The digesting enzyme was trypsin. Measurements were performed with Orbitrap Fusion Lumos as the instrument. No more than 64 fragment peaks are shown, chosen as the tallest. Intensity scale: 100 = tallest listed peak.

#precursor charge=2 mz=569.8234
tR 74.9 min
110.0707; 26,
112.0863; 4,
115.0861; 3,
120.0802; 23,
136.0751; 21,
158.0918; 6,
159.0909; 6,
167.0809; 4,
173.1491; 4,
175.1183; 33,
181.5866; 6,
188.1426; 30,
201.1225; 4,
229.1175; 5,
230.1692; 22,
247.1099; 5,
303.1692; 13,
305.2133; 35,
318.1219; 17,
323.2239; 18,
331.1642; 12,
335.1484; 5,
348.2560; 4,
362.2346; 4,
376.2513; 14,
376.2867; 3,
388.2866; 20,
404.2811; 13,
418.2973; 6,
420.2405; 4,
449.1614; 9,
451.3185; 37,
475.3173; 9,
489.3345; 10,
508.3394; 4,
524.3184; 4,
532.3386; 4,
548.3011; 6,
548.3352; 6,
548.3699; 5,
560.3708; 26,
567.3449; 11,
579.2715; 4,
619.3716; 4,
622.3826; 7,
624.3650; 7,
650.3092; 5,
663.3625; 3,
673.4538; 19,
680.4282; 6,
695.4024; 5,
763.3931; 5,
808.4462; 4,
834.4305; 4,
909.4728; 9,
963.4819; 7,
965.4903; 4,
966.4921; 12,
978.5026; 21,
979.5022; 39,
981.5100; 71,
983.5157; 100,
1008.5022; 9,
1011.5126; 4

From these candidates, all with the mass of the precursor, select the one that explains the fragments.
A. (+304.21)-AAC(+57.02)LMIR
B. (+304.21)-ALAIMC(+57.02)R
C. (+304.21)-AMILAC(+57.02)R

Answer: B, (+304.21)-ALAIMC(+57.02)R. How many b and y ions match? 3 for A, 9 for B and 4 for C.

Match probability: 0.95
Identified fragments: 112.0863 is immonium R-NH3, 158.0918 is y1-NH3, 175.1183 is y1, 305.2133 is tag ion, 318.1219 is y2-NH3, 335.1484 is y2, 348.2560 is a1, 376.2513 is b1, 449.1614 is y3-NH3, 489.3345 is b2, 560.3708 is b3, 579.2715 is y4, 650.3092 is y5, 673.4538 is b4, 763.3931 is y6